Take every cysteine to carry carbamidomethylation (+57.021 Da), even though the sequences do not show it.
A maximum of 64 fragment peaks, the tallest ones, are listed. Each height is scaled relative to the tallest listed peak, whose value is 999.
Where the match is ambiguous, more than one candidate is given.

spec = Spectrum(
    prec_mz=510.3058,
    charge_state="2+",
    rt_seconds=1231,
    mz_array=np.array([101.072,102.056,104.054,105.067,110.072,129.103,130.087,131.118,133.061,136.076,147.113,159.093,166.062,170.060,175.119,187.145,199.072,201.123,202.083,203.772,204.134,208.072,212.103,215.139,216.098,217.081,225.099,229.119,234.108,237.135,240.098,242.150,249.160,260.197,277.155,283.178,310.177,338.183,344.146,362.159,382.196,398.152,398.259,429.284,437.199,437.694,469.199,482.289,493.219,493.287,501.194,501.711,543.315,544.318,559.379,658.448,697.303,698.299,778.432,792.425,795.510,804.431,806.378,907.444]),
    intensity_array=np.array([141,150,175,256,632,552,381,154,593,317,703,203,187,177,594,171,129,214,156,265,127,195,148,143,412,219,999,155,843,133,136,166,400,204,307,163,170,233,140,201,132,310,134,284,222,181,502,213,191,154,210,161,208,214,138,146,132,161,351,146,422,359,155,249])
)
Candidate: SHHVVSLLK
Probability correct: 0.99
PTMs: none; Calculated mass: 1018.5924 Da; Precursor mass error: +4.6 ppm; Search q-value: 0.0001; Measured neutral mass: 1018.597 Da
Annotated peaks: immonium H (110.072) | y1-H2O (129.103) | y1-NH3 (130.087) | y1 (147.113) | b2 (225.099) | y2 (260.197) | b3-H2O (344.146) | b3 (362.159) | y7++ (398.259) | y5 (559.379) | y6 (658.448) | y7 (795.510)

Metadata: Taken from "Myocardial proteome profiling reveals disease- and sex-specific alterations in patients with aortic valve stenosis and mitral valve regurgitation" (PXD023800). The biological source of the sample is Homo sapiens. Experimental condition: run type: pooled QC; method: Q Exactive HF-X, label-free data-dependent acquisition, unfractionated. Proteolysis: trypsin. For these spectra the fragmentation method was HCD.